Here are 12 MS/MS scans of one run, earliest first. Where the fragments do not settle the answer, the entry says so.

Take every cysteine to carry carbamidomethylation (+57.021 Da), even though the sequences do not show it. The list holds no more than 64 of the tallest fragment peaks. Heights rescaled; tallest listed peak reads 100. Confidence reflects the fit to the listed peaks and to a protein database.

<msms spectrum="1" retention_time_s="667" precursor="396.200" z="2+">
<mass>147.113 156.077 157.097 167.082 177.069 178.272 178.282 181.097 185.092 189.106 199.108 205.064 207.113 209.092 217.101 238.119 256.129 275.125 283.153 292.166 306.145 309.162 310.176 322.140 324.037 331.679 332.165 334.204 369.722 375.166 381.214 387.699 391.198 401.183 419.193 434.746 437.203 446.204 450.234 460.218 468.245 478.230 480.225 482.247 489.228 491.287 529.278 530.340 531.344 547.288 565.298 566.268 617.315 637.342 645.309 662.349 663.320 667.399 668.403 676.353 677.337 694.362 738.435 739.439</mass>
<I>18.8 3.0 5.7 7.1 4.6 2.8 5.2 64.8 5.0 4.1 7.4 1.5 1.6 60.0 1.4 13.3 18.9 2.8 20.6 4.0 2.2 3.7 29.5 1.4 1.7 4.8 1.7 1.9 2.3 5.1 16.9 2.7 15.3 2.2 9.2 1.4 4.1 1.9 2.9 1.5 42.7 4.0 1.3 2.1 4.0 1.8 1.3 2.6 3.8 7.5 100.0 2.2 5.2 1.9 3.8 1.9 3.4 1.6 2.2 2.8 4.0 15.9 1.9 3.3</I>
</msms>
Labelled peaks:
y1 +K 147.113
y2 +Y 310.176
y3 +A 381.214
y4 +S 468.245
y5 +P 565.298
y5²⁺ 283.153
y6 +P 662.349
y6²⁺ 331.679
y2-H2O 292.166
y4-H2O 450.234
y5-H2O 547.288
b2-H2O 209.092
b3-H2O 306.145
a2 199.108
internal PS-CO 157.097
internal PS-H2O 167.082
internal PS 185.092
internal PSA-H2O 238.119
internal PSA 256.129
internal SAY 322.140
internal PSAY 419.193
Putative peptide: EPPSAYK
Est. probability: 99%
Monoisotopic mass: 790.3861 Da
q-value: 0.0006

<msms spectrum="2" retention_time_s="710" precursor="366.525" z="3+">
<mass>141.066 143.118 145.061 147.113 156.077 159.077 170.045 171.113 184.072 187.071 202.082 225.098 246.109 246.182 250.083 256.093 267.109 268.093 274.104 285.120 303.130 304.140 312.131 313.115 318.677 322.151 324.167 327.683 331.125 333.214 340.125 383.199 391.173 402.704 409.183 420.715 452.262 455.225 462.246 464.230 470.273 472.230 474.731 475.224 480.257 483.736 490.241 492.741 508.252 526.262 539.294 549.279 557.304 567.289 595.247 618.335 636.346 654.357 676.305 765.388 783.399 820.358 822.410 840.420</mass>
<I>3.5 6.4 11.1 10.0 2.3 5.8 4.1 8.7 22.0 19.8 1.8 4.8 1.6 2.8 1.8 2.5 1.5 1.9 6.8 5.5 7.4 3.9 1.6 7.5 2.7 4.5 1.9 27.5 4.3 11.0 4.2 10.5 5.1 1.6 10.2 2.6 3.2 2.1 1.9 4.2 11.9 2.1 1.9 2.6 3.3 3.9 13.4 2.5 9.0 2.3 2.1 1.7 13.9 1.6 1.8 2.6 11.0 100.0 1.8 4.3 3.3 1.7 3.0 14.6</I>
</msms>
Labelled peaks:
y1 +K 147.113
y2 +V 246.182
y3 +S 333.214
y4 +H 470.273
y5 +S 557.304
y6 +P 654.357
y6²⁺ 327.683
y7 +E 783.399
y8 +G 840.420
y8²⁺ 420.715
y9²⁺ +S 464.230
y10²⁺ +G 492.741
b2 +LG 171.113
y4-H2O 452.262
y5-H2O 539.294
y6-H2O 636.346
y6-H2O²⁺ 318.677
y7-H2O 765.388
y7-H2O²⁺ 383.199
y8-H2O 822.410
y9-H2O²⁺ 455.225
y10-H2O²⁺ 483.736
a2 143.118
internal GS 145.061
internal GE-CO 159.077
internal GSG-H2O 184.072
internal GE 187.071
internal GSG 202.082
internal SH 225.098
internal SGE-H2O 256.093
internal SGE 274.104
internal PSH-H2O 304.140
internal SHS 312.131
internal PSH 322.151
internal HSV 324.167
internal GSGE 331.125
internal PSHS 409.183
internal PSHSV 508.252
Putative peptide: LGSGEPSHSVK
Est. probability: 99%
Monoisotopic mass: 1096.5513 Da
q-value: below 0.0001

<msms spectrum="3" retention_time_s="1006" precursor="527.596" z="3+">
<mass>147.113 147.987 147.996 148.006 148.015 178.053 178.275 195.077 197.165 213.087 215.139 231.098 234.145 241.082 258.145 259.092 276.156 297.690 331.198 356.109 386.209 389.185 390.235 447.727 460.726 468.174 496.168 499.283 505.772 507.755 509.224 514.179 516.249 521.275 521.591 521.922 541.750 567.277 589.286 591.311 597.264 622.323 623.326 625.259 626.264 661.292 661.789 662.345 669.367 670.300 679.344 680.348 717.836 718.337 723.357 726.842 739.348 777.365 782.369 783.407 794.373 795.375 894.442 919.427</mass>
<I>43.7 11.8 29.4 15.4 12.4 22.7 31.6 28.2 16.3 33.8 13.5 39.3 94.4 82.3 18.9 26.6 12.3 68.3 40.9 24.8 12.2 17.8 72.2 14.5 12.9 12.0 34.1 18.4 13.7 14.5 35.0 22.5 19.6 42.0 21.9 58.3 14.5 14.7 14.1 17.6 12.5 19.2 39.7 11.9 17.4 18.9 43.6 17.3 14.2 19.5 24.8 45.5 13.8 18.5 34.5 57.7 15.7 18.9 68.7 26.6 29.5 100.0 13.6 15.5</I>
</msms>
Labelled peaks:
y1 +K 147.113
y2 +E 276.156
y4 +YQ 567.277
y6 +SQ 782.369
y7 +H 919.427
y8²⁺ +Y 541.750
y10²⁺ +QE 670.300
y11²⁺ +L 726.842
b4 499.283
b5 +Y 662.345
b8²⁺ +HSQ 507.755
b9²⁺ +Y 589.286
b11²⁺ +QE 717.836
y2-H2O 258.145
y9-H2O²⁺ 597.264
y10-H2O²⁺ 661.292
y10-NH3²⁺ 661.789
p-H2O³⁺ 521.591
p-NH3³⁺ 521.922
b11²⁺+i 718.337
Putative peptide: KLQEYHSQYQEK
Est. probability: 99%
Monoisotopic mass: 1579.7631 Da
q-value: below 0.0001

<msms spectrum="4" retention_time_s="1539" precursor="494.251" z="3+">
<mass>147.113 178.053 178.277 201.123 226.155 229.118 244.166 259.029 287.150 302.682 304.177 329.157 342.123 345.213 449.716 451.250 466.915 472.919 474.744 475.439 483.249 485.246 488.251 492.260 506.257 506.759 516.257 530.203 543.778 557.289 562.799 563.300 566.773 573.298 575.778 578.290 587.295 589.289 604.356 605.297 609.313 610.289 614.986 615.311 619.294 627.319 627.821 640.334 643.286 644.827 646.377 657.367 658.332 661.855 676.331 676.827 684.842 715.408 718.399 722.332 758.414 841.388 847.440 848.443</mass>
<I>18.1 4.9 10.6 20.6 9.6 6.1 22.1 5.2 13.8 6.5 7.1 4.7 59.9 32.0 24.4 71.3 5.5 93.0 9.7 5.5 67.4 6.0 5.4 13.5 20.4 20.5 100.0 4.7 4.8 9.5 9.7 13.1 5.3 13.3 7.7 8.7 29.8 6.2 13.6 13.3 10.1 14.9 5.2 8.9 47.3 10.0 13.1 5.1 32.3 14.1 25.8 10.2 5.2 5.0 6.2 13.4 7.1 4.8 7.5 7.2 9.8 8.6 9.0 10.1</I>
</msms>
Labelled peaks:
y1 +K 147.113
y2 +P 244.166
y8²⁺ 483.249
y10²⁺ +PD 589.289
b2 +FR 304.177
b4 +PD 516.257
b9²⁺ 575.778
b10²⁺ +S 619.294
y2-H2O 226.155
y8-CH4SO²⁺ 451.250
y10-CH4SO²⁺ 557.289
y11-H2O²⁺ 658.332
b2-NH3 287.150
b9-H2O²⁺ 566.773
b10-H2O²⁺ 610.289
p-CH4SO³⁺ 472.919
p-H2O³⁺ 488.251
Putative peptide: FRPDMRM(ox)LSSPK
Est. probability: 60%
Not ruled out: FRPDM(ox)RMLSSPK (30%)
Same sequence; the site is what is uncertain.

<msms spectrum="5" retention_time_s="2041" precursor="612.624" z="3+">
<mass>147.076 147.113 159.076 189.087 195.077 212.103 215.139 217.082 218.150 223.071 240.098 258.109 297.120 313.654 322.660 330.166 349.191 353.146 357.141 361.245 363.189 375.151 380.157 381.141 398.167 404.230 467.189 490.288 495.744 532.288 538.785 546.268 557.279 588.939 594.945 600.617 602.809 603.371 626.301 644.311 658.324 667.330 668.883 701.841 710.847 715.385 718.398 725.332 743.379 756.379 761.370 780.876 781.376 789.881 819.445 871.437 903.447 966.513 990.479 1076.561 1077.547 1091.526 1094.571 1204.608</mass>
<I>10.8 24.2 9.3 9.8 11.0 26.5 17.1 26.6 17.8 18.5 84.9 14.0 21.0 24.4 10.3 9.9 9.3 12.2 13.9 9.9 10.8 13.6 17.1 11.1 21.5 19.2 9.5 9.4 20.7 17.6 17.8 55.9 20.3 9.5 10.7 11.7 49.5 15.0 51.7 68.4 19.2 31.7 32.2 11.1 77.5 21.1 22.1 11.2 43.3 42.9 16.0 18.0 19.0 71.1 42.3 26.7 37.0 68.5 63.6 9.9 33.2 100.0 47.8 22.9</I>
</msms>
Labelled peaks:
y1 +K 147.113
y2 +A 218.150
y3 +W 404.230
y4 +Q 532.288
y6 +SH 756.379
y7 +F 903.447
y8 +S 990.479
y8²⁺ 495.744
y9 +T 1091.526
y9²⁺ 546.268
y10 +I 1204.608
y10²⁺ 602.809
y11²⁺ +E 667.330
y12²⁺ +S 710.847
y13²⁺ +T 761.370
y14²⁺ +G 789.881
b2 +EQ 258.109
y11-H2O²⁺ 658.324
y12-H2O²⁺ 701.841
y14-H2O²⁺ 780.876
b2-H2O 240.098
b3-H2O 297.120
b4-H2O 398.167
internal GT 159.076
internal TS 189.087
internal IT 215.139
internal SE 217.082
internal SEI 330.166
internal GTSE 375.151
y14-H2O²⁺+i 781.376
Putative peptide: EQGTSEITSFSHQWAK
Est. probability: 99%
Monoisotopic mass: 1834.8486 Da
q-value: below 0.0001

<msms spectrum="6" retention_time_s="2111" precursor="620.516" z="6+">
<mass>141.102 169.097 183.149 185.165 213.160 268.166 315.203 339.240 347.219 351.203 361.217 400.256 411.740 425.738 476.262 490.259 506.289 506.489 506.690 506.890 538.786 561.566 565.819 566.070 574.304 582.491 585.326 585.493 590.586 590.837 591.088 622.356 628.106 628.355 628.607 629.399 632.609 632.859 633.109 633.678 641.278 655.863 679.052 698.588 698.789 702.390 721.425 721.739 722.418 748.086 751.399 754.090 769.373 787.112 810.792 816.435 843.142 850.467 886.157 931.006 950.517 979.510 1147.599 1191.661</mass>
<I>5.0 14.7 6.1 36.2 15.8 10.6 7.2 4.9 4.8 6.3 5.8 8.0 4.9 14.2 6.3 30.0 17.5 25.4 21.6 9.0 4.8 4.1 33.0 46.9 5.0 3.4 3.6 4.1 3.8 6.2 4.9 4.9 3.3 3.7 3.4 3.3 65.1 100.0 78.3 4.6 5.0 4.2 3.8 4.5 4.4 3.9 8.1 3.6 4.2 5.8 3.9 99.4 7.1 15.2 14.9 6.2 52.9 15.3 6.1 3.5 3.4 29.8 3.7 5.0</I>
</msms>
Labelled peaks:
y4 400.256
y6 +TK 629.399
y6²⁺ 315.203
y12²⁺ 655.863
y19³⁺ 679.052
y20³⁺ +Q 721.739
y21³⁺ +P 754.090
y22³⁺ +V 787.112
y23³⁺ +A 810.792
y24³⁺ +P 843.142
y25³⁺ +E 886.157
b2 +VL 213.160
b11 1191.661
a2 185.165
internal PAV 268.166
internal PIK 339.240
internal PIKPAD 622.356
internal PADVEE 641.278
Putative peptide: VLPIKPADVEEPAVPQTPRVASIQGRPQDTKPGVK
Est. probability: 90%
Monoisotopic mass: 3717.0577 Da
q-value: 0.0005

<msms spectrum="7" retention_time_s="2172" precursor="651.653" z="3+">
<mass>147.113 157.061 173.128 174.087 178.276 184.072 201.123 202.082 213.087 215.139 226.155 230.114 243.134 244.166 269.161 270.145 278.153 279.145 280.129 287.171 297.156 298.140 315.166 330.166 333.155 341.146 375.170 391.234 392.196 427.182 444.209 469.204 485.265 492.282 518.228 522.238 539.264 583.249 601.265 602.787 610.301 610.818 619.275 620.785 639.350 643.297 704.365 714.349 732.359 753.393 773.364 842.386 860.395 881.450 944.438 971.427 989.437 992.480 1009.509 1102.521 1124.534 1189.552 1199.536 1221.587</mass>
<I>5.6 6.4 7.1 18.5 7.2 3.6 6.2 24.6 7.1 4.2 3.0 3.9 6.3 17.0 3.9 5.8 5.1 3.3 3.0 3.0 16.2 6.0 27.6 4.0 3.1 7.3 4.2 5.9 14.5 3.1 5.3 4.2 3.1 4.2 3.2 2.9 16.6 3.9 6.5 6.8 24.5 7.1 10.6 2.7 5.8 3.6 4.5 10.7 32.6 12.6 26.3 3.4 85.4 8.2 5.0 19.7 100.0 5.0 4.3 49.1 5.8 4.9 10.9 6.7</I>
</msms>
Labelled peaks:
y1 +K 147.113
y2 +P 244.166
y3 +F 391.234
y4 +T 492.282
y5 +F 639.350
y6 +N 753.393
y7 +Q 881.450
y8 +Q 1009.509
y9 +D 1124.534
y10 +P 1221.587
b4 518.228
b5 +T 619.275
b6 +I 732.359
b8 +PD 944.438
y2-H2O 226.155
y8-NH3 992.480
y10-NH3²⁺ 602.787
b5-H2O 601.265
b6-H2O 714.349
a6 704.365
internal PDQ 341.146
internal PDQQ 469.204
internal PDQQN 583.249
Putative peptide: KMEETIPDQQNFTFPK
Est. probability: 99%
Monoisotopic mass: 1951.9350 Da
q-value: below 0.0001
Probably mixed in: NSLESYAFNMK, 2+, precursor 652.30. Ions: b2 202.082, y2 278.153, b3 315.166, y3 392.196, b4 444.209, y4 539.264, y5 610.301, y6 773.364, y7 860.395, y8 989.437, y9 1102.521, y10 1189.552

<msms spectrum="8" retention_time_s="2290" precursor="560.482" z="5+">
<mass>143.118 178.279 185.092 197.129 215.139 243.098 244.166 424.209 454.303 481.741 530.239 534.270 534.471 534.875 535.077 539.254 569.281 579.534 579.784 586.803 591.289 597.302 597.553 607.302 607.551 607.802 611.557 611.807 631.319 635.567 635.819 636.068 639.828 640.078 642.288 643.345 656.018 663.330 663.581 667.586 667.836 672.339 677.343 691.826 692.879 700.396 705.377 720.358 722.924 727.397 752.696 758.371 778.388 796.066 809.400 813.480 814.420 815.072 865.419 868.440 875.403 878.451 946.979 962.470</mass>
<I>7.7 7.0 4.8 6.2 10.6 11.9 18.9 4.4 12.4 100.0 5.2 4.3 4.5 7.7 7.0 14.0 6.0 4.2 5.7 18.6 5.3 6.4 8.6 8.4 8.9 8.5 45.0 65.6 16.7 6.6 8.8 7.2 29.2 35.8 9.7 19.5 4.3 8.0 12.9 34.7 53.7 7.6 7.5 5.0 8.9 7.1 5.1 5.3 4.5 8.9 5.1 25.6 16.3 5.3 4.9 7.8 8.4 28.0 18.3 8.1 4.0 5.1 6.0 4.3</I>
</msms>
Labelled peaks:
y9²⁺ 586.803
y10²⁺ +I 643.345
y11²⁺ +V 692.879
y13²⁺ +NE 814.420
y14²⁺ +Q 878.451
y15²⁺ +H 946.979
y16³⁺ +H 677.343
y17³⁺ +E 720.358
y18³⁺ +N 758.371
y19³⁺ +L 796.066
y20³⁺ +G 815.072
b2 +(ac)-AE 243.098
Putative peptide: (ac)-AELGLNEHHQNEVINYMRFARSK
Est. probability: 99%
Monoisotopic mass: 2797.3718 Da
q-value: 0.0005
Probably mixed in: MWRLLIYETEAKK, 3+, precursor 560.98. Ions: b5 700.396, y6 705.377, b6 813.480, y7 868.440

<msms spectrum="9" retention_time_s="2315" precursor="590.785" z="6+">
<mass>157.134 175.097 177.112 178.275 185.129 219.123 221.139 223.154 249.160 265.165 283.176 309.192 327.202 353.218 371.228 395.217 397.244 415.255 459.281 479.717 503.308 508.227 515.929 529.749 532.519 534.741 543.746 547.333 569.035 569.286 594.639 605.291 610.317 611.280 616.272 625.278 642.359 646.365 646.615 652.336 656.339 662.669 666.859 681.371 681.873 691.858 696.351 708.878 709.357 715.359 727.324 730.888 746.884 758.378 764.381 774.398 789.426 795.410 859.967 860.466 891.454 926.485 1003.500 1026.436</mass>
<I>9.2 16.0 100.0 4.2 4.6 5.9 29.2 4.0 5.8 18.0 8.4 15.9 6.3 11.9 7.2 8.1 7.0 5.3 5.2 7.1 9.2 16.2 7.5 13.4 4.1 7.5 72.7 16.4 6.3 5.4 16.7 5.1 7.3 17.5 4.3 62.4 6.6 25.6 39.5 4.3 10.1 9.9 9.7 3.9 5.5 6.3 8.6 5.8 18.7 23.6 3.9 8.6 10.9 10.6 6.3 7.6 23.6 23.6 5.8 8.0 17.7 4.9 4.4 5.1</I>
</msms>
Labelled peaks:
y6 789.426
y6²⁺ 395.217
y7 +H 926.485
y10²⁺ +FMV 652.336
y11²⁺ +L 708.878
y12²⁺ +M 774.398
y14²⁺ +PH 891.454
y14³⁺ 594.639
y16³⁺ +GF 662.669
y17³⁺ +T 696.351
y18³⁺ +G 715.359
y19³⁺ +F 764.381
b5 605.291
b8²⁺ +HTD 479.717
b9²⁺ +G 508.227
b10²⁺ +A 543.746
b11²⁺ +Y 625.278
b13²⁺ +FG 727.324
b10-H2O²⁺ 534.741
b11-H2O²⁺ 616.272
Putative peptide: SSRHHHTDGAYFGTGFPHMLFMVHPEYRPK
Est. probability: 90%
Monoisotopic mass: 3538.6564 Da
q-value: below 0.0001

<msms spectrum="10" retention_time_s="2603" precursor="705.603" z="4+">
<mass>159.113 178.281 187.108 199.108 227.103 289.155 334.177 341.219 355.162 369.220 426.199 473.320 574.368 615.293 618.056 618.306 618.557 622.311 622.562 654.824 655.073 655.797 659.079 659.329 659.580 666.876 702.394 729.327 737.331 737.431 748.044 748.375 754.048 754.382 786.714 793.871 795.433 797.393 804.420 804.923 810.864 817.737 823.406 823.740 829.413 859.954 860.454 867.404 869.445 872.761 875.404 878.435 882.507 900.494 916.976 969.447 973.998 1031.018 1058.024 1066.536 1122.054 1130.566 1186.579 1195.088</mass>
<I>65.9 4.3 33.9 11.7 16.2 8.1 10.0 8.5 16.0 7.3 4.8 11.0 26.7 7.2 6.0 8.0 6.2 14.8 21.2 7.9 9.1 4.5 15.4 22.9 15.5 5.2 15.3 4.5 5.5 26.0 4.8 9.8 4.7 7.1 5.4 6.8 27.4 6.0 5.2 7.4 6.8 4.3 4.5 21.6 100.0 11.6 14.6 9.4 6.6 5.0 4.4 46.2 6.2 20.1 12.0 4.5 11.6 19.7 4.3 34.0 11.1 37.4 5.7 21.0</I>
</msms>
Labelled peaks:
y4 473.320
y5 +T 574.368
y6 +Y 737.431
y6²⁺ 369.220
y7 +Y 900.494
y10²⁺ +RYL 666.876
y11²⁺ +A 702.394
y12²⁺ +W 795.433
y13²⁺ +E 859.954
y14²⁺ +N 916.976
y15²⁺ +N 973.998
y16²⁺ +N 1031.018
y17²⁺ +A 1066.536
y18²⁺ +Q 1130.566
y18³⁺ 754.048
y19²⁺ +E 1195.088
y20³⁺ +P 829.413
y20⁴⁺ 622.311
y21³⁺ +F 878.435
y21⁴⁺ 659.079
b2 +SV 187.108
b3 +F 334.177
y17-NH3²⁺ 1058.024
y18-NH3²⁺ 1122.054
y19-NH3²⁺ 1186.579
b9-H2O 969.447
a2 159.113
internal PE-CO 199.108
internal PE 227.103
internal PEQ 355.162
internal PEQA 426.199
y20⁴⁺+i 622.562
y21⁴⁺+i 659.329
y21⁴⁺+2i 659.580
y18³⁺+i 754.382
y13²⁺+i 860.454
Putative peptide: SVFPEQANNNEWARYLYYTGRIK
Est. probability: 99%
Monoisotopic mass: 2818.3827 Da
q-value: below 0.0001

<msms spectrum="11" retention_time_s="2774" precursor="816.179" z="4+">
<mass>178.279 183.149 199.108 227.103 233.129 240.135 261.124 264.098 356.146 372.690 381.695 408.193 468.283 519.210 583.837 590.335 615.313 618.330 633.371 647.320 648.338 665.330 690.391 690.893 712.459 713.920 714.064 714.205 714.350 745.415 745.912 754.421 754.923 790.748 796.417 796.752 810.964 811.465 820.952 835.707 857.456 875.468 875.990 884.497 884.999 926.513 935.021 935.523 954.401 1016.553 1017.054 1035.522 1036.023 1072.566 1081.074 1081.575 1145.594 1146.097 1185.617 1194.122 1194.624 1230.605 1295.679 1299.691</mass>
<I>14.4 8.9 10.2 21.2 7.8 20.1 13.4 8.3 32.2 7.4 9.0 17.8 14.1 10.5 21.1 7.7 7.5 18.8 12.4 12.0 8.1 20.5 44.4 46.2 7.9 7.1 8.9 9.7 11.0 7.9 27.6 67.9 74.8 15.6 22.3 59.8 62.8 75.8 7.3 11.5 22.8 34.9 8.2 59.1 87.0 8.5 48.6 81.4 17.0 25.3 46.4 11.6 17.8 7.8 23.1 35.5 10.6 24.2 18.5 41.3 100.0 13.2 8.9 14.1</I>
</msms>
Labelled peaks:
y6 712.459
y10²⁺ 583.837
y11²⁺ +V 633.371
y12²⁺ +N 690.391
y13²⁺ +Q 754.421
y14²⁺ +I 810.964
y15²⁺ +F 884.497
y16²⁺ +T 935.021
y17²⁺ +Y 1016.553
y18²⁺ +E 1081.074
y19²⁺ +E 1145.594
y20²⁺ +P 1194.122
y20³⁺ 796.417
b5 665.330
b6²⁺ +P 381.695
b7 +I 875.468
b10 +PEE 1230.605
y13-H2O²⁺ 745.415
y13-NH3²⁺ 745.912
y15-NH3²⁺ 875.990
y16-NH3²⁺ 926.513
y18-NH3²⁺ 1072.566
y20-NH3²⁺ 1185.617
b2-H2O 240.135
b5-H2O 647.320
b6-H2O²⁺ 372.690
b7-H2O 857.456
internal PE-CO 199.108
internal PE 227.103
internal PY-CO 233.129
internal PY 261.124
internal PEE 356.146
internal PYF 408.193
internal PEEY 519.210
internal PYFPI 618.330
y12²⁺+i 690.893
y13²⁺+i 754.923
y20³⁺+i 796.752
y14²⁺+i 811.465
y15²⁺+i 884.999
y16²⁺+i 935.523
y17²⁺+i 1017.054
y18²⁺+i 1081.575
y19²⁺+i 1146.097
y20²⁺+i 1194.624
Putative peptide: EKPYFPIPEEYTFIQNVPLEDRVRGPK
Est. probability: 99%
Monoisotopic mass: 3260.6870 Da
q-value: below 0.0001

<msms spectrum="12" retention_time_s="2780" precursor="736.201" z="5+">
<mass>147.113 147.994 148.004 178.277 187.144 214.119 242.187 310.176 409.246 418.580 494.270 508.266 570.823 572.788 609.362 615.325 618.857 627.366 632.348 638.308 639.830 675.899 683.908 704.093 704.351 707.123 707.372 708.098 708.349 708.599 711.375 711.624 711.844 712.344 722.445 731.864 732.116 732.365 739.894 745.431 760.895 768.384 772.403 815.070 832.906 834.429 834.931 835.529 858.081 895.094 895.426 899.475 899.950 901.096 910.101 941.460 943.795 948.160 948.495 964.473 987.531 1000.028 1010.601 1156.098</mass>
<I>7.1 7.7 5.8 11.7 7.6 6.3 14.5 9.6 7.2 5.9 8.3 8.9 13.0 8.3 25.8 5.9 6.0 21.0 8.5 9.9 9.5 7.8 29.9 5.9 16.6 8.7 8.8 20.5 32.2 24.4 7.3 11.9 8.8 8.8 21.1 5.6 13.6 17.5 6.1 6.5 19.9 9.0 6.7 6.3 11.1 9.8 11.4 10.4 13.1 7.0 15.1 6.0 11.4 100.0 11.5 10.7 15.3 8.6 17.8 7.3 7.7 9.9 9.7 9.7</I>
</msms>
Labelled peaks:
y1 +K 147.113
y2 +Y 310.176
y3 +V 409.246
y5 +SL 609.362
y6 +L 722.445
y7 +L 835.529
y18²⁺ 1000.028
y21²⁺ +PSQ 1156.098
b10²⁺ 570.823
b11²⁺ +I 627.366
b11³⁺ 418.580
b12²⁺ +L 683.908
b26³⁺ 948.160
b11-NH3²⁺ 618.857
b26³⁺+i 948.495
Putative peptide: QLHRAGLLHNILPSQSTDLHHSVGTELLSLVYK
Est. probability: 90%
Monoisotopic mass: 3675.9849 Da
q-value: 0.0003

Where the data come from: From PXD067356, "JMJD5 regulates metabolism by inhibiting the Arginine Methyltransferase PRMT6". Species in the dataset: Homo sapiens and Mus musculus. Experimental condition: genotype: JMJD5 catalytically dead mutant. Protease for the digest: trypsin. The measurements used Orbitrap Fusion Lumos as the mass spectrometer and HCD for fragmentation.